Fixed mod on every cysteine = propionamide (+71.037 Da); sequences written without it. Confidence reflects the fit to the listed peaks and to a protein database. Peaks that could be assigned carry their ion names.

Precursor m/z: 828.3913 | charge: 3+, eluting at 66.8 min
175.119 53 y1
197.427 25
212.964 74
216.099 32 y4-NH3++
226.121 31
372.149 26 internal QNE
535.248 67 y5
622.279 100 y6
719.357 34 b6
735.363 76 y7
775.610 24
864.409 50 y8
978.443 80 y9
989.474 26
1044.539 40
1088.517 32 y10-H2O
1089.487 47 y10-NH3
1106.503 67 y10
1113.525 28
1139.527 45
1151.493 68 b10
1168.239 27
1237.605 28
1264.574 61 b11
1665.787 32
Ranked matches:
  YGFTHLSTDELLQNELSSESGR	strong
PTMs: none; Elemental formula: C106H163N29O40; Precursor mass error: -3.7 ppm; Cleavages seen: 10 of 21; Observed mass: 2482.152 Da

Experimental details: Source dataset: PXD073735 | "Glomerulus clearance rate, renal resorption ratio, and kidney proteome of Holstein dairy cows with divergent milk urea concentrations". The sample derives from Bos taurus. Digestion: trypsin. Instrument | Q Exactive HF.